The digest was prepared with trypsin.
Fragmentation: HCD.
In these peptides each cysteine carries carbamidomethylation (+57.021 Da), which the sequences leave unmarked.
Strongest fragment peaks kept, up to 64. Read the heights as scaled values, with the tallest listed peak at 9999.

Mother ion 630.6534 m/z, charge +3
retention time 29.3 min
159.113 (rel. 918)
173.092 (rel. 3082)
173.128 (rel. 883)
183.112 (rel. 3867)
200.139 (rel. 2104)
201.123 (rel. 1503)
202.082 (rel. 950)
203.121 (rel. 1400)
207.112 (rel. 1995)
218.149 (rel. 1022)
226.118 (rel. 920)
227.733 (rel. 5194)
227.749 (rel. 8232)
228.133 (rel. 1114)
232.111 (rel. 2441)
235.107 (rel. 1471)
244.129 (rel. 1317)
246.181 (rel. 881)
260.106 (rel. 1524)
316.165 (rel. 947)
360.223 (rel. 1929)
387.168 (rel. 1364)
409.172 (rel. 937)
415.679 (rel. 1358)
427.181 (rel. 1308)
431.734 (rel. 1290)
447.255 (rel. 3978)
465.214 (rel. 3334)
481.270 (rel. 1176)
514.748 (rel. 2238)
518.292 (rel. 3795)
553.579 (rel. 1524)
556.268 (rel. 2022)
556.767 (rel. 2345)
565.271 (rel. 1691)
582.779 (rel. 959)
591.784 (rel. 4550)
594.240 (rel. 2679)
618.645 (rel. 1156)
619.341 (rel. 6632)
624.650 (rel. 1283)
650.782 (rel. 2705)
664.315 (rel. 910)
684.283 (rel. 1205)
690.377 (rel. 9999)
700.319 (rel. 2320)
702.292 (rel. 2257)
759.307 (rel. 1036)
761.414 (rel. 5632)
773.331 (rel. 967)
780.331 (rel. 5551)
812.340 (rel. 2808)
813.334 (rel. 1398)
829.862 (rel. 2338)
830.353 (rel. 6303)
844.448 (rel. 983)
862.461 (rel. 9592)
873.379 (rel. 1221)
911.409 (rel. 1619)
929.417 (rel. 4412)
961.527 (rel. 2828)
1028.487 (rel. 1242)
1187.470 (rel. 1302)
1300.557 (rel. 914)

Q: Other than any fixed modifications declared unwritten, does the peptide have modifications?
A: Modifications to report: none.

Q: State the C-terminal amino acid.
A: Lysine [K].

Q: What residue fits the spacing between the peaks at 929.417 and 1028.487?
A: The two peaks differ by 99.070; this matches valine (V), residue mass 99.068.

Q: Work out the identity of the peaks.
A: 246.181 is y(2) +VK, 360.223 is y(3) +N, 447.255 is y(4) +S, 518.292 is y(5) +A, 619.341 is y(6) +T, 690.377 is y(7) +A, 761.414 is y(8) +A, 862.461 is y(9) +T, 431.734 is y(9)(2+), 961.527 is y(10) +V, 481.270 is y(10)(2+), 228.133 is b(2) +QV, 702.292 is b(6), 773.331 is b(7) +A, 830.353 is b(8) +G, 929.417 is b(9) +V, 1028.487 is b(10) +V, 844.448 is y(9)-18, 427.181 is b(4)-17, 684.283 is b(6)-18, 812.340 is b(8)-18, 911.409 is b(9)-18, 200.139 is a(2), 624.650 is prec-18(3+), 173.092 is TA internal, 173.128 is VT-28 internal, 183.112 is VT-18 internal, 201.123 is VT internal, 202.082 is SN internal, 226.118 is TAA-18 internal, 244.129 is TAA internal

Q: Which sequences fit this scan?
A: QVDTEEAGVVTAATASNVK
How sure: 99%